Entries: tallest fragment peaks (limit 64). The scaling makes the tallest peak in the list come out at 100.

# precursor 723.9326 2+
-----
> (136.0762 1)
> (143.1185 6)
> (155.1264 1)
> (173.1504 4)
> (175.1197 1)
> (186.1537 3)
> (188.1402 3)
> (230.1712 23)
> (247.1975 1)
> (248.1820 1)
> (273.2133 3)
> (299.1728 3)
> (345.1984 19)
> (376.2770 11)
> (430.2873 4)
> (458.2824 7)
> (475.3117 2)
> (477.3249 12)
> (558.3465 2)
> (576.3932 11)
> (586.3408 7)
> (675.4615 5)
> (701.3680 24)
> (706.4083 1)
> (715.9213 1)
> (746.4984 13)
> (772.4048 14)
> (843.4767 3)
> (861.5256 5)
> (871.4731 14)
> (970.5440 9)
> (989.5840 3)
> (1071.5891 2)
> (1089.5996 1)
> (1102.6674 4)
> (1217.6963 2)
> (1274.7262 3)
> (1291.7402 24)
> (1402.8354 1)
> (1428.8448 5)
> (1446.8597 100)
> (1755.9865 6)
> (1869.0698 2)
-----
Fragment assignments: {"376.28": "y1 +K[TMT6plex]", "477.32": "y2 +T", "576.39": "y3 +V", "675.46": "y4 +V", "746.50": "y5 +A", "861.53": "y6 +D", "989.58": "y7 +Q", "1102.67": "y8 +L", "345.20": "b1 +[TMT6plex]-D", "458.28": "b2 +L", "586.34": "b3 +Q", "701.37": "b4 +D", "772.40": "b5 +A", "871.47": "b6 +V", "970.54": "b7 +V", "1071.59": "b8 +T", "430.29": "a2", "558.35": "a3", "843.48": "a6", "1446.86": "precursor", "230.17": "tag ion"}
Candidates, best first:
* [TMT6plex]-DLQDAVVTK[TMT6plex] - very strong
Molecular formula: C58[13C]8H113N13[15N]2O20
Calculated mass: 1445.8495 Da
Termini: one end was not made by the enzyme

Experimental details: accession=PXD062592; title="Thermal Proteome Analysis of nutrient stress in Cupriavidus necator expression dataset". organism=Cupriavidus necator H16. Sample details: strain: H16; material: cells. Protease used: trypsin. What were the spectra measured on? Q Exactive. Charge deconvolution was applied to those fragments whose charge was readable.